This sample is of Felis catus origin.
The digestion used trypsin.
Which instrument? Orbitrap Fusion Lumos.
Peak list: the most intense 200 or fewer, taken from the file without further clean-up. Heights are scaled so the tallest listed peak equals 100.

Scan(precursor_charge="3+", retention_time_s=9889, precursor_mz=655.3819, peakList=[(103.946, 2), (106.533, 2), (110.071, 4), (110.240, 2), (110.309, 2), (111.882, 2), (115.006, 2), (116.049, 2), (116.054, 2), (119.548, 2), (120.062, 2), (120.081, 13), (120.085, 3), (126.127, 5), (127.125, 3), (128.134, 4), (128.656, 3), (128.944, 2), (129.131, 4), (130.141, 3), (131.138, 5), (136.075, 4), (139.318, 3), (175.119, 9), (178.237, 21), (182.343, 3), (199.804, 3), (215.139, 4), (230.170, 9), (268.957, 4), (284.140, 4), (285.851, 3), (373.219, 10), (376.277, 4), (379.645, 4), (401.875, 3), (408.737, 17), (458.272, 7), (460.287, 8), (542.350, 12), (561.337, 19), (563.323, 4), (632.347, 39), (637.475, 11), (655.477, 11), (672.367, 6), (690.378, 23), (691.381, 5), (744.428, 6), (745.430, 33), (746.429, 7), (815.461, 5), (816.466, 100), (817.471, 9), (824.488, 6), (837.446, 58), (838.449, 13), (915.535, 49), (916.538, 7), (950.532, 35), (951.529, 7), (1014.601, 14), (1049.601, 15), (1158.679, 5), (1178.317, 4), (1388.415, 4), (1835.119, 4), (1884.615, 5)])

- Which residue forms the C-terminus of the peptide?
  Arginine, R.

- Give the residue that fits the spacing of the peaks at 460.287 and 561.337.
  The interval measures 101.050 and matches threonine (T), residue mass 101.048.

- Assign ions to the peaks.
  y1 +R 175.12 | y4 +ATL 460.29 | y5 +T 561.34 | y6 +E 690.38 | y7 +F 837.45 | y8 +L 950.53 | y9 +V 1049.60 | b4 632.35 | b5 +L 745.43 | b6 +A 816.47 | b7 +V 915.54 | b8 +V 1014.60 | y6-H2O 672.37 | internal TL 215.14 | imm(F) 120.08 | tag ion 230.17 | tag reporter 126.13 | tag reporter 127.13 | tag reporter 128.13 | tag reporter 129.13 | tag reporter 130.14 | tag reporter 131.14 | y6+i 691.38 | b5+i 746.43 | b6+i 817.47 | y7+i 838.45 | b7+i 916.54 | y8+i 951.53

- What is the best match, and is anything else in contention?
  (+229.16)-TVSDLAVVLFETATLR (99%)

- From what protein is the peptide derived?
  Histidine kinase/HSP90-like ATPase domain-containing protein (HSP90B1, A0ABI7Y6V5), residues 625 to 640.